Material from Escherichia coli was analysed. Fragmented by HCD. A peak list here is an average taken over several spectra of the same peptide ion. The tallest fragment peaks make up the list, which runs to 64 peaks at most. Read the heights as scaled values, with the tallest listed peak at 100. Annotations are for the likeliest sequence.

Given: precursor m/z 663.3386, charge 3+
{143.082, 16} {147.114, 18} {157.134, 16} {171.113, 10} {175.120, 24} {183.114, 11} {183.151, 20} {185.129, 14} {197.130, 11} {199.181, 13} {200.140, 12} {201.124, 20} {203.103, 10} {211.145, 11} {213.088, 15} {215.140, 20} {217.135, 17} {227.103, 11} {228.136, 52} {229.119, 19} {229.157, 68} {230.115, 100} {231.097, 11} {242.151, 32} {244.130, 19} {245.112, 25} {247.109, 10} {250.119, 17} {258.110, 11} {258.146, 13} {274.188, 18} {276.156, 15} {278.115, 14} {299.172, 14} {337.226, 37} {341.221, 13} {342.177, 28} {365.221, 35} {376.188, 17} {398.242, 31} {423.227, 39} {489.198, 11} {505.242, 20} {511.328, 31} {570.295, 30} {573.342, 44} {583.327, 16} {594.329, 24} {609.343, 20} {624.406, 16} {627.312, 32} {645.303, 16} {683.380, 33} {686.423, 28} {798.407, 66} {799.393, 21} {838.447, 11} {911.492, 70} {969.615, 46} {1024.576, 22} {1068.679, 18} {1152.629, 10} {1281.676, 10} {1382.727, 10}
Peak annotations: y(1)+ 147.114; y(2)+ 276.156; y(3)+ 423.227; y(4)+ 570.295; y(5)+ 683.380; y(6)+ 798.407; y(7)+ 911.492; y(8)+ 1024.576; y(9)+ 1152.629; y(10)+ 1281.676; y(11)+ 1382.727; b(2)+ 228.136; b(3)+ 342.177; b(4)+ 505.242; y(2)-H2O+ 258.146; a(2)+ 200.140; internal DLF 376.188
Best candidate: [Carbamyl]-ALNYTTEQILDLFFEK
ID confidence: 99%
Explained intensity: 31%; Bonds covered: 14 of 15; From protein: DNA-directed RNA polymerase subunit beta (rpoB, P0A8V2); Stretches of unproven order: A1-L2